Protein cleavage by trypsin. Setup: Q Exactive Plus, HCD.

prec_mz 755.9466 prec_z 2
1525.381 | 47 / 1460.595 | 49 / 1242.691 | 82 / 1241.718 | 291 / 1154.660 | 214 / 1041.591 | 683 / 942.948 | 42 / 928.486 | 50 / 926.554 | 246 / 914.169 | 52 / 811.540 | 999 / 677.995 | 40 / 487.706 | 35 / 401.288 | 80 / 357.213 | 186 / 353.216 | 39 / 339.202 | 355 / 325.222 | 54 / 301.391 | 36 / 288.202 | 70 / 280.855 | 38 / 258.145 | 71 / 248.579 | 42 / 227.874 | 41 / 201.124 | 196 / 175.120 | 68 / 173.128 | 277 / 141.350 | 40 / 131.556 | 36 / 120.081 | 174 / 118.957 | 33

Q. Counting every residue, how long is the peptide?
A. The peptide is 14 residues long.

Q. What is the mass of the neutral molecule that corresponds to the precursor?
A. 1509.879 Da; that is (m/z − 1.00728) times 2.

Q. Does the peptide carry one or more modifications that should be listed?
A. No, none to report.

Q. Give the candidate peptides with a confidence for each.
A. VGLSIDDPSLLLLR [99%]

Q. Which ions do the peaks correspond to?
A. 173.128 int(LS-CO), 175.120 y(1), 201.124 int(LS), 258.145 int(GLS), 288.202 y(2), 339.202 b(4)-H2O, 357.213 b(4), 401.288 y(3), 811.540 y(7), 926.554 y(8), 1041.591 y(9), 1154.660 y(10), 1241.718 y(11)

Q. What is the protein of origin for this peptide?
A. Phage-like element PBSX protein XkdK (xkdK, P54331, Bacillus subtilis), residues 64 to 77.